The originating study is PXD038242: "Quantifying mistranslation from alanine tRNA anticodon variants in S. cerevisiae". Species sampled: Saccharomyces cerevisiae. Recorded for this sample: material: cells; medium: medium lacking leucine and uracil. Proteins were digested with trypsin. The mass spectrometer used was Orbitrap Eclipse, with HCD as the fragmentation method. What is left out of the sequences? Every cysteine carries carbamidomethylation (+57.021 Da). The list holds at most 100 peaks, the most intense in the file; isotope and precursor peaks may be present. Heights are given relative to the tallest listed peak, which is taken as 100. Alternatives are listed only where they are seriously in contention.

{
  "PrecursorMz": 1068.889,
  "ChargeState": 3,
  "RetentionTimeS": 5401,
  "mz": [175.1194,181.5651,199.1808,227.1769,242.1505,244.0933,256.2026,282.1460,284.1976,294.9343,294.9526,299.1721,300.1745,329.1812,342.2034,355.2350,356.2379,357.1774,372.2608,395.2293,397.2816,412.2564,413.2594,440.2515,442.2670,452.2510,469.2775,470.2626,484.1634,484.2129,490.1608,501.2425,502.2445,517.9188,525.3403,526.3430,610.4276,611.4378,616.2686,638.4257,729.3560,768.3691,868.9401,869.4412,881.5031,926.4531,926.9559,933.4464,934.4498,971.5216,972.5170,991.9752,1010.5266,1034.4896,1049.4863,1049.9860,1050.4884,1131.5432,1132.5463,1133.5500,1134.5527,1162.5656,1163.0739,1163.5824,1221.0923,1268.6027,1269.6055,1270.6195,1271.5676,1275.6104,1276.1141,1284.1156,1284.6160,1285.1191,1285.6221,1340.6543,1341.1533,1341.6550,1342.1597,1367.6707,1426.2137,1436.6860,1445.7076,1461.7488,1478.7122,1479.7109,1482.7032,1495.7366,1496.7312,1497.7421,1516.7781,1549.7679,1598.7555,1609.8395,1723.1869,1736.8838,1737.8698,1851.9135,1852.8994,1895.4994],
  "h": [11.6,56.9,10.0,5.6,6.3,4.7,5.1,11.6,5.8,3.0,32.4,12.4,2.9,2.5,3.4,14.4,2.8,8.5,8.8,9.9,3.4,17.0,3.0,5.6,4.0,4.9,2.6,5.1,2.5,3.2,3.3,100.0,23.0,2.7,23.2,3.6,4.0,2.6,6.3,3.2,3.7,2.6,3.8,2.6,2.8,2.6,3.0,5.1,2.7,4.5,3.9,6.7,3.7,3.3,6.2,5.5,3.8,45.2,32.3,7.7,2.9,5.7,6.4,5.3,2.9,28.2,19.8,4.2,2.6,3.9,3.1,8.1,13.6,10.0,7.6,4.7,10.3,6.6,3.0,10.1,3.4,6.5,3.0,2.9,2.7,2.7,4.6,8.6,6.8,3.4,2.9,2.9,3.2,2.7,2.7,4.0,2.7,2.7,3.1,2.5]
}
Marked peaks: 501.2425 is y4; 1131.5432 is y10; 1132.5463 is y10+i; 1268.6027 is y11; 525.3403 is b4; 502.2445 is y4+i; 1269.6055 is y11+i; 412.2564 is LQK(ac) internal; 355.2350 is b3; 1284.6160 is y23^2+i; 299.1721 is QK(ac) internal; 175.1194 is y1; 1341.1533 is y24^2+i; 1367.6707 is y12; 199.1808 is a2; 1285.1191 is y23^2+2i; 1495.7366 is y13; 357.1774 is DQI internal; 1284.1156 is y23^2; 1133.5500 is y10+2i; 1285.6221 is y23^2+3i; 1496.7312 is y13+i; 991.9752 is y17^2; 1341.6550 is y24^2+2i; 1163.0739 is y20^2+i; 242.1505 is LQ internal; 616.2686 is y5; 1049.4863 is y18^2; 284.1976 is K(ac)L internal; 1162.5656 is y20^2; 227.1769 is b2; 1049.9860 is y18^2+i; 1163.5824 is y20^2+2i; 933.4464 is y8; 256.2026 is K(ac)L-CO internal; 1340.6543 is y24^2; 244.0933 is DQ internal; 1270.6195 is y11+2i; 610.4276 is a5; 1736.8838 is y15; 1275.6104 is y23-NH3^2; 868.9401 is y15^2; 1050.4884 is y18^2+2i; 729.3560 is y6; 526.3430 is b4+i; 1497.7421 is y13+2i; 342.2034 is DLI internal; 490.1608 is DMDQ internal; 1034.4896 is y9; 638.4257 is b5; 484.2129 is y4-NH3; 1276.1141 is y23-NH3^2+i; 926.9559 is y16^2+i; 413.2594 is LQK(ac) internal+i; 1342.1597 is y24^2+3i; 300.1745 is QK(ac) internal+i; 1134.5527 is y10+3i; 881.5031 is b8; 356.2379 is b3+i; 1478.7122 is y13-NH3; 1851.9135 is y16; 1479.7109 is y13-NH3+i; 934.4498 is y8+i; 926.4531 is y16^2; 469.2775 is QK(ac)LG internal; 869.4412 is y15^2+i
Best hit: LLQK(ac)LGADLIDMDQIQVHPTGFIDPNDR
Confidence in the match: very strong, 99%
PTMs: acetylation on K4 | Molecular formula: C141H226N38O45S | Calculated monoisotopic mass: 3203.6285 Da | Matched intensity: 73% | Bond coverage: 19 of 27 | Protein: Fumarate reductase 1 (FRD1, P32614) | Protein positions: 232-259 | Measured neutral mass: 3203.645 Da | Order not shown by the fragments: G6-D8, Q14-I15, G21-F22, P25-D27